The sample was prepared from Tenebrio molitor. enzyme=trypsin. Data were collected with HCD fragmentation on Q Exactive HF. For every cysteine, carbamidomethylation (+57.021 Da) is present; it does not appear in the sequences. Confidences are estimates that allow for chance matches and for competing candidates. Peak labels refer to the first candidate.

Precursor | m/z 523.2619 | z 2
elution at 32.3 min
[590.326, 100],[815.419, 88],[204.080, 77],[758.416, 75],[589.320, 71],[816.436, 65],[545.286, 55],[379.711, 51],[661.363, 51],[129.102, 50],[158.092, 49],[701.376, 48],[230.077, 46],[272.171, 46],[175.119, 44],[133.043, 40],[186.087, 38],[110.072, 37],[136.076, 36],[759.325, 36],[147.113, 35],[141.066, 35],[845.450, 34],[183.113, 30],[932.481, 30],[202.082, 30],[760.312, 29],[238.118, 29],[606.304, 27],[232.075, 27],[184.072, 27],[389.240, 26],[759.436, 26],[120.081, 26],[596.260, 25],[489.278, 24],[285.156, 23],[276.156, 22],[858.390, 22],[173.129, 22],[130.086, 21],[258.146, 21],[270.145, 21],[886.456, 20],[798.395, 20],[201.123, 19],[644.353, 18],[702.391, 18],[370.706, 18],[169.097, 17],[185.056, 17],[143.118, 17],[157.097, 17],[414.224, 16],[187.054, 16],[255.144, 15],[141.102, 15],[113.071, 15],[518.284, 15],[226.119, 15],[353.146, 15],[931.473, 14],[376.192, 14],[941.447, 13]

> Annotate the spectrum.
147.113 -> y(1), 276.156 -> y(2), 389.240 -> y(3), 518.284 -> y(4), 589.320 -> y(5), 816.436 -> y(8), 931.473 -> y(9), 230.077 -> b(2), 129.102 -> y(1)-H2O, 130.086 -> y(1)-NH3, 258.146 -> y(2)-H2O, 202.082 -> a(2)

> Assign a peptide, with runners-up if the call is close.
{"NDGGIAEIEK": "very high"}
Likely also present: LSSPATLNSR, 2+, precursor 523.29. Ions: 175.119 -> y(1), 201.123 -> b(2), 376.192 -> y(3), 489.278 -> y(4), 590.326 -> y(5), 661.363 -> y(6), 758.416 -> y(7), 845.450 -> y(8), 932.481 -> y(9)